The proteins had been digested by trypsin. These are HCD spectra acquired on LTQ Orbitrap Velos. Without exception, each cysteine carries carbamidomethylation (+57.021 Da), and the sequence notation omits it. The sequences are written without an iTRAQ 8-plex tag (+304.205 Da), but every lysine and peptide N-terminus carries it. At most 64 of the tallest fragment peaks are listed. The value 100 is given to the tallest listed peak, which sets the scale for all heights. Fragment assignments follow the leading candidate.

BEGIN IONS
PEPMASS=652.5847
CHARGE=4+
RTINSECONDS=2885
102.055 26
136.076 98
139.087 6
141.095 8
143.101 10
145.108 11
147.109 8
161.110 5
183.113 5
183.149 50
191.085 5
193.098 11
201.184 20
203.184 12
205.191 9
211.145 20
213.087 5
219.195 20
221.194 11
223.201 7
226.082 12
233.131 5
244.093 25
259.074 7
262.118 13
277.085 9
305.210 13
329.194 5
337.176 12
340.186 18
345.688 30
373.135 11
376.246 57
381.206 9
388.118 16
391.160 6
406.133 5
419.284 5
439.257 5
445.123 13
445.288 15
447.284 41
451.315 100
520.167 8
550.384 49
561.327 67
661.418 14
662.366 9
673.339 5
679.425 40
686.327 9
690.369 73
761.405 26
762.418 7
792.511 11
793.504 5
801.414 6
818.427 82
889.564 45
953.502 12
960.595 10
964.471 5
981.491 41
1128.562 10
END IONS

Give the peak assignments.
{"451.315": "y(1)", "550.384": "y(2)", "679.425": "y(3)", "792.511": "y(4)", "889.564": "y(5)", "445.288": "y(5)++", "960.595": "y(6)", "376.246": "b(1)", "447.284": "b(2)", "561.327": "b(3)", "690.369": "b(4)", "761.405": "b(5)", "818.427": "b(6)", "981.491": "b(7)", "1128.562": "b(8)", "661.418": "y(3)-H2O", "673.339": "b(4)-NH3", "964.471": "b(7)-NH3", "662.366": "a(4)", "953.502": "a(7)", "183.149": "internal-PI-CO", "211.145": "internal-PI", "226.082": "internal-NE-H2O", "244.093": "internal-NE", "259.074": "internal-EM(+15.99)-H2O", "262.118": "internal-FN", "277.085": "internal-EM(+15.99)", "340.186": "internal-PIE", "373.135": "internal-NEE", "391.160": "internal-FNE", "439.257": "internal-PIEV", "520.167": "internal-NEEM(+15.99)", "102.055": "imm. E", "136.076": "imm. Y", "305.210": "tag ion", "762.418": "b(5) iso1", "793.504": "y(4) iso1"}

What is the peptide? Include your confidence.
AANEAGYFNEEM(+15.99)APIEVK
Chance of being right: 0.99

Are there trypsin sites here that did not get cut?
No, none.